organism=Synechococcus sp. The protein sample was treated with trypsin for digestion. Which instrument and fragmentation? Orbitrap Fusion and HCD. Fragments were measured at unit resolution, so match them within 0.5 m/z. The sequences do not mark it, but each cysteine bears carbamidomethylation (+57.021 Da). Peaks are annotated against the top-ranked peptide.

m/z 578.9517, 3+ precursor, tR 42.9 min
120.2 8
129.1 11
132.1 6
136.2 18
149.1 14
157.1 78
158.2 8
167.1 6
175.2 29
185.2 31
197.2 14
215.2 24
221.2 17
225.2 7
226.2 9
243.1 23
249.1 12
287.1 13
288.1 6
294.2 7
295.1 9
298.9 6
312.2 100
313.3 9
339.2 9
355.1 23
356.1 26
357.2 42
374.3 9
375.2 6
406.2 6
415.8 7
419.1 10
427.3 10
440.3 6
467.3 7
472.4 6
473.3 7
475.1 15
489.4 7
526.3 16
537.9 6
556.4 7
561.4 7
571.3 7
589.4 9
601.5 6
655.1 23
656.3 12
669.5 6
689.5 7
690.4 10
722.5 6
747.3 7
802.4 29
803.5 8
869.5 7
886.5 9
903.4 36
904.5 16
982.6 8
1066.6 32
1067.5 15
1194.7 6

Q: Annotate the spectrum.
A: 175.2 (y1 +R) | 312.2 (y2 +H) | 526.3 (y4 +VD) | 802.4 (y6 +FE) | 903.4 (y7 +T) | 1066.6 (y8 +Y) | 1194.7 (y9 +Q) | 185.2 (b2 +AL) | 669.5 (b6) | 467.3 (b8++ +YT) | 294.2 (y2-H2O) | 886.5 (y7-NH3) | 167.1 (b2-H2O) | 157.1 (a2 or y1-H2O) | 427.3 (y3 or b4) | 655.1 (y10++ or b11++) | 120.2 (imm F) | 136.2 (imm Y) | 803.5 (y6 isotope) | 904.5 (y7 isotope) | 1067.5 (y8 isotope)

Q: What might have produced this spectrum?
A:
1) ALELNQYTFEVDHR [confident, 99%]

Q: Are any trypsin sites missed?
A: The peptide contains none.

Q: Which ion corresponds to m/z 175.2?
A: m/z 175.2 is y1: the last residue (R), charge 1+.

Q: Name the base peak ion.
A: At m/z 312.2: y2, corresponding to the last 2 residues (HR), charge 1+.